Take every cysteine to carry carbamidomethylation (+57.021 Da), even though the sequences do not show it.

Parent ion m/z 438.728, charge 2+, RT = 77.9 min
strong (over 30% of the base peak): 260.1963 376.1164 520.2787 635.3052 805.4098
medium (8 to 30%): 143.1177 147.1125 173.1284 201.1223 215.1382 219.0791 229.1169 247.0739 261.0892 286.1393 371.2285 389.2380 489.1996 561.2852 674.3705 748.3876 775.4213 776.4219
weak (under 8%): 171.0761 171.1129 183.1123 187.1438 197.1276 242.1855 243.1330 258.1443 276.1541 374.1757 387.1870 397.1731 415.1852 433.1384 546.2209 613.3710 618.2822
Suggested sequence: AGIDMELK
How sure: very high, 99%
Next best: none found
Elemental formula: C37H65N9O13S; Calculated monoisotopic mass: 875.4423 Da; Explained intensity: 77%; Bonds covered: 7 of 7; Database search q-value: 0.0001; Observed mass: 875.441 Da; Order taken from the database: none
Fragment assignments: 143.12 = int GI-28 | 147.11 = y1 | 171.11 = int GI | 201.12 = int ID-28 | 215.14 = int EL-28 | 219.08 = int DM-28 | 229.12 = int ID | 242.19 = y2-18 | 243.13 = int EL | 247.07 = int DM | 260.20 = y2 | 261.09 = int ME | 286.14 = int GID | 371.23 = y3-18 | 374.18 = int MEL | 376.12 = int DME | 389.24 = y3 | 489.20 = int IDME | 520.28 = y4 | 618.28 = y5-17 | 635.31 = y5 | 748.39 = y6 | 805.41 = y7

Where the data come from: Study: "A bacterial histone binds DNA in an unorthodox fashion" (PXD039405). The sample: organism: Bdellovibrio bacteriovorus; material: cells; extract: whole cell extract; method: Q Exactive, HCD, 120 min gradient. Proteins were digested with trypsin. The technique used to fragment the peptides was HCD.